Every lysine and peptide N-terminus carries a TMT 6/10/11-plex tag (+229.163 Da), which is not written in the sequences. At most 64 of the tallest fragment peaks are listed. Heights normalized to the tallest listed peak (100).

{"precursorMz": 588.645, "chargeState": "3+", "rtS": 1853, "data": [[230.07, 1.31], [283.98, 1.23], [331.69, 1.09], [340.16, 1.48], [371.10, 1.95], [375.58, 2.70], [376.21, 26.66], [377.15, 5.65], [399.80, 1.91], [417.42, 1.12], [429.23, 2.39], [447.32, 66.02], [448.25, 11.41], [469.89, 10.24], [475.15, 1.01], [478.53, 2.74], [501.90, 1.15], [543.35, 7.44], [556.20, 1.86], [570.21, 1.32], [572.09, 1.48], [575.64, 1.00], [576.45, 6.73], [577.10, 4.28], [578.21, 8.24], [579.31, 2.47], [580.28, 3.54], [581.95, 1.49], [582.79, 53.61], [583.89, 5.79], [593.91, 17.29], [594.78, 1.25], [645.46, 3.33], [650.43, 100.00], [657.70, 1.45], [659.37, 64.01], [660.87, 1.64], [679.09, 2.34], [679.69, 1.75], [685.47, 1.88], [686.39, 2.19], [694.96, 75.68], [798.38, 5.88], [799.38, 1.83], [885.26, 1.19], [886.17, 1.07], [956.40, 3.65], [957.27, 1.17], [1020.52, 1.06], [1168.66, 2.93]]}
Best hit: NPEDLSAETMAK
Chance of being right: 0.99
Next best: none close
Modified residues: only the fixed ones | Chemical formula: C69[13C]8H128N16[15N]2O26S | Monoisotopic mass: 1762.9177 Da | Share of listed intensity explained: 87% | Protein: Protein phosphatase methylesterase 1 (PPME1, Q9Y570) | Location: 122-133
Ion assignments: 650.43: b10-H2O^2+ | 694.96: b11^2+ | 447.32: y2 | 659.37: b10^2+ | 582.79: prec-H2O^3+ | 376.21: y1 | 593.91: b9^2+ | 448.25: y2 iso1 | 469.89: b7-H2O^2+ | 578.21: y3 | 543.35: b8^2+ | 798.38: b5 | 377.15: y1 iso1 | 956.40: b7 | 579.31: y3 iso1 | 429.23: y2-H2O | 799.38: b5 iso1 | 957.27: b7 iso1

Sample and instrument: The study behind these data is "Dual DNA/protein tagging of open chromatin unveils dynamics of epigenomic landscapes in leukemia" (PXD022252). Sampled organism(s): Homo sapiens. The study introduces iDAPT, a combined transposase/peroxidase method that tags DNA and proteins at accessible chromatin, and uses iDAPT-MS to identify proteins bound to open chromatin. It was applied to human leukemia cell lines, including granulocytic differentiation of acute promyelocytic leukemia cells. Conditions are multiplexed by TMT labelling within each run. Recorded for this sample: material: nuclear lysate; extract: streptavidin enrichment of biotin-tagged chromatin proteins. Proteins were cut into peptides with trypsin. Setup: LTQ Orbitrap, CID. The fragment scans are low resolution (about ±0.5 m/z).